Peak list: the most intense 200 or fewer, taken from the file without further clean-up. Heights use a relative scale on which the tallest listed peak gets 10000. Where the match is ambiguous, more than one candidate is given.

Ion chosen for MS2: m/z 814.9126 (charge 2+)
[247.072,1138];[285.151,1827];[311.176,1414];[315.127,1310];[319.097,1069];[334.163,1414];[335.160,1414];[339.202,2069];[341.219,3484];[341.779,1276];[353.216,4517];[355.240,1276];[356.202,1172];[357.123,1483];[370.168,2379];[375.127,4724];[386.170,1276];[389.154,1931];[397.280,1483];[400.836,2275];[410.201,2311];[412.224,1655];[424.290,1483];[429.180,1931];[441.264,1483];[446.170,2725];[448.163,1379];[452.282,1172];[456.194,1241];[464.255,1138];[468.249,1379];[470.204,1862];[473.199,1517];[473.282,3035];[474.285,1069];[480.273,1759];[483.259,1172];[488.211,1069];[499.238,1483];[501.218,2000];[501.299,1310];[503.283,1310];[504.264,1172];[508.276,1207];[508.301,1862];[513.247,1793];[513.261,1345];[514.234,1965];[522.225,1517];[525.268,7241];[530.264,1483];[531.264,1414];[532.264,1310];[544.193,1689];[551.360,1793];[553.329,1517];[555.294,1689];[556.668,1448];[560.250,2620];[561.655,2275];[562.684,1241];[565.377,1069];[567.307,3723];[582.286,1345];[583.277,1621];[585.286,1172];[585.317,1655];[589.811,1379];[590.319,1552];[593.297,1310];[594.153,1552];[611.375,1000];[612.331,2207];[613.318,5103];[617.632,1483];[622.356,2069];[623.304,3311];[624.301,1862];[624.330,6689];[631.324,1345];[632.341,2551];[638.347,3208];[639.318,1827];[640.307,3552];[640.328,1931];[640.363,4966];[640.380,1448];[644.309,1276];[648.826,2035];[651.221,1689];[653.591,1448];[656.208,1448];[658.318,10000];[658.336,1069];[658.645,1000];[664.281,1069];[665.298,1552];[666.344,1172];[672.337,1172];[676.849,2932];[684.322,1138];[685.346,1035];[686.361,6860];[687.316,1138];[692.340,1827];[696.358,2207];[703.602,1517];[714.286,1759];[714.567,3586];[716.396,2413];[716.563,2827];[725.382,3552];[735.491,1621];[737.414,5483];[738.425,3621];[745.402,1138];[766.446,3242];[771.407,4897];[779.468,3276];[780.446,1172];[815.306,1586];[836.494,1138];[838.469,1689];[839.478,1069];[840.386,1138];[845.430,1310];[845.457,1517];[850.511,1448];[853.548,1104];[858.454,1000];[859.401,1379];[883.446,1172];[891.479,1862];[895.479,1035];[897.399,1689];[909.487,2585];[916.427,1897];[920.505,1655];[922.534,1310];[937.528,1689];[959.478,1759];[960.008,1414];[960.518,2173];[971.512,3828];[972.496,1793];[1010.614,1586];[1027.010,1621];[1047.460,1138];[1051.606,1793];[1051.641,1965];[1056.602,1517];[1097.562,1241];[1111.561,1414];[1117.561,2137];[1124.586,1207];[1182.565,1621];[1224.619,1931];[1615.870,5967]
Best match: GAMDALVLGDPALAVTD 0.70
Observed mass: 1627.811 Da
Ions assigned:
- 334.163: y3
- 357.123: b4-H2O
- 375.127: b4
- 446.170: b5
- 640.307: b7-H2O
- 658.318: b7
- 686.361: y7
- 771.407: b8
- 971.512: y10
- 1111.561: b12
- 1224.619: b13

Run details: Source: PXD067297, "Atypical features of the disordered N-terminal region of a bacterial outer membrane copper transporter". The sample under study is from Caulobacter vibrioides NA1000. Experimental condition: strain: NA1000; medium: PYE. Protease: trypsin. MS used: timsTOF Pro.